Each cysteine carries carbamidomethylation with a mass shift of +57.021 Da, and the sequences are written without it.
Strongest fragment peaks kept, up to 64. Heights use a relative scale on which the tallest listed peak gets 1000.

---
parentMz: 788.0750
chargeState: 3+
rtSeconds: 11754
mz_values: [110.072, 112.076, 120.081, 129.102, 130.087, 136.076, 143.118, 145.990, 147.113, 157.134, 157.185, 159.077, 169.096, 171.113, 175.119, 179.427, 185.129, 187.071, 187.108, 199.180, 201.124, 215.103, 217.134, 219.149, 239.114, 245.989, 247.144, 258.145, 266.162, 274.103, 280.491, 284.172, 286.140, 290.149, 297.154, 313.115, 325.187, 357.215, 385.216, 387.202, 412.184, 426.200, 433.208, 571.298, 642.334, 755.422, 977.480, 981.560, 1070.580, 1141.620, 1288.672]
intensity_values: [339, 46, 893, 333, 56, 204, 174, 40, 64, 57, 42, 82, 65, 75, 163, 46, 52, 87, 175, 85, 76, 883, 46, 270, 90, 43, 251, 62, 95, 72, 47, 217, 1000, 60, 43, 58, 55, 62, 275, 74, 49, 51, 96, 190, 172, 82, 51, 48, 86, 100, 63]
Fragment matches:
y1 +K 147.113
y2 +H 284.172
y4 +WT 571.298
y5 +A 642.334
y6 +L 755.422
y9 +AML 1070.580
y10 +A 1141.620
y11 +F 1288.672
b2 +VD 215.103
b3 +A 286.140
y1-H2O 129.102
y1-NH3 130.087
y2-H2O 266.162
a2 187.108
a3 258.145
int(AV-CO) 143.118
int(LA-CO) 157.134
int(GT) 159.077
int(AV) 171.113
int(LA) 185.129
int(DA) 187.071
int(VF-CO) 219.149
int(TH) 239.114
int(VF) 247.144
int(TGD) 274.103
int(FAA) 290.149
int(DAVF) 433.208
imm H 110.072
imm F 120.081
Peptide matches:
1. VDAVFVGTGDLFAAMLLAWTHK (prob. 99%)
Molecular formula: C111H168N26O29S
Precursor mass error: -6.7 ppm
Intensity explained: 79%
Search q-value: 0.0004
Protein match: Pyridoxal kinase (PDXK, A0ABI7XNQ4)
Protein's organism: Felis catus

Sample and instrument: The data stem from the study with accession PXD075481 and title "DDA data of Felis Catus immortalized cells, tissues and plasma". Sample source (organism): Felis catus. The sample: material: brain tissue; health: healthy. The peptides result from digestion with trypsin. Mass spectrometer Q Exactive HF, fragmentation HCD.